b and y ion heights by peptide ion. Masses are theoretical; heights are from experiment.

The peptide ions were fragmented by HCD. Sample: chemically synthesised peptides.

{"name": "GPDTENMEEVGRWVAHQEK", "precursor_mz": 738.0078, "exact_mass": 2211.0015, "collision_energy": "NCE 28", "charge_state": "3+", "mz": [856.912, 1029.471, 971.957, 921.434, 270.108, 734.371, 799.891, 155.081, 371.156, 555.794, 612.310, 669.849, 605.328, 404.214, 541.273, 147.113, 500.199, 276.155, 904.905, 897.458, 527.283, 1110.580], "intensity": [999, 989, 849, 779, 549, 470, 390, 310, 180, 170, 160, 160, 150, 110, 110, 90, 70, 50, 50, 30, 20, 20], "assignment": ["y14(2+)", "y17(2+)", "y16(2+)", "y15(2+)", "b3", "y12(2+)", "y13(2+)", "b2", "b4", "y9(2+)", "y5", "y11(2+)", "y10(2+)", "y3", "y4", "y1", "b5", "y2", "b16(2+)", "y7", "y8(2+)", "y9"]}

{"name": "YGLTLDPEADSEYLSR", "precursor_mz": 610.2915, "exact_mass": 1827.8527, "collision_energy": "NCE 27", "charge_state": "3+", "mz": [538.298, 583.770, 869.400, 375.235, 663.335, 940.437, 754.373, 889.430, 667.341, 548.308, 1069.480, 1075.494, 435.224, 1166.532, 269.653, 641.283], "intensity": [999, 490, 470, 460, 460, 420, 350, 330, 220, 160, 120, 100, 90, 90, 80, 80], "assignment": ["y4", "y10(2+)", "y7", "y3", "b6", "y8", "y6", "b8", "y5", "b5", "y9", "b10", "b4", "y10", "y4(2+)", "y11(2+)"]}

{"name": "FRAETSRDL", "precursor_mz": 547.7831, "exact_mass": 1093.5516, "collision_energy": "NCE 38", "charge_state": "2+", "mz": [791.389, 482.236, 591.310, 424.722, 504.257, 720.352, 304.177, 605.304, 692.336, 247.129, 132.102, 490.262, 375.214, 403.230], "intensity": [999, 579, 340, 320, 310, 260, 230, 200, 190, 150, 140, 90, 30, 30], "assignment": ["y7", "b8(2+)", "y5", "b7(2+)", "b4", "y6", "b2", "b5", "b6", "y2", "y1", "y4", "b3", "y3"]}